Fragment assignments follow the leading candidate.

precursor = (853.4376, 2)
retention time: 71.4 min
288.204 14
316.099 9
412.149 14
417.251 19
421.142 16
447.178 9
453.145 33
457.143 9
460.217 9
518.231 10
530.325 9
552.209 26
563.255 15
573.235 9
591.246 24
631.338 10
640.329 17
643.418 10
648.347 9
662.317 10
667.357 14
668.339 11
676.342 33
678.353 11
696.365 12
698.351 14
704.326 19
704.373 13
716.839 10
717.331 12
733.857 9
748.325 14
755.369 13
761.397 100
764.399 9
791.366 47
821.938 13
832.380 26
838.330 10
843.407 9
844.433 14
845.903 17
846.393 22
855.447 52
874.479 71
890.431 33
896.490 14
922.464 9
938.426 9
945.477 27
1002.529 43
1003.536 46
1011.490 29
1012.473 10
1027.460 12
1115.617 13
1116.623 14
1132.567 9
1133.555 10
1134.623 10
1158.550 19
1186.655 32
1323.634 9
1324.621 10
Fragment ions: y2+ +LR at 288.204; y3+ +E at 417.251; y4+ +L at 530.325; y5+ +C[Propionamide] at 704.373; y6+ +G at 761.397; y7+ +L at 874.479; y8+ +Q at 1002.529; y9+ +L at 1115.617; y10+ +A at 1186.655; y11++ +M[Oxidation] at 667.357; b6+ at 591.246; b7+ +L at 704.326; b8+ +Q at 832.380; b9+ +L at 945.477; b6-H2O+ at 573.235; b7-CH4SO+ at 640.329; b11-H2O+ at 1158.550; precursor-H2O++ at 844.433; y8+ isotope at 1003.536; y9+ isotope at 1116.623
Top hit: VSEGM[Oxidation]ALQLGC[Propionamide]LELR
Confidence in the match: high
Could also be: none
PTMs: oxidation on M5 and propionamide on C11 | Formula: C71H124N20O24S2 | Matched intensity: 45% | Protein match: Protein-tyrosine kinase 2-beta (PTK2B, Q14289) | Species: Homo sapiens | Neutral mass: 1704.861 Da | Stretches of unproven order: V1-G4, L14-R15

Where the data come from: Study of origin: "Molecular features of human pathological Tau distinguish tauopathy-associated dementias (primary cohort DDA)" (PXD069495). This sample is of Homo sapiens origin. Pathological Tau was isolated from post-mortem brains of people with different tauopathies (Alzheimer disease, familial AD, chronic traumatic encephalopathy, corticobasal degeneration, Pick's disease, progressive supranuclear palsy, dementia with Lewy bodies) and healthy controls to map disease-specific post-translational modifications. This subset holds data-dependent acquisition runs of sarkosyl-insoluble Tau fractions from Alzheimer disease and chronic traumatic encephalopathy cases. Recorded for this sample: material: cerebral cortex; clinical group: chronic traumatic encephalopathy; extract: sarkosyl-insoluble fraction. Cleavage enzyme: trypsin. The instrument used was timsTOF Pro.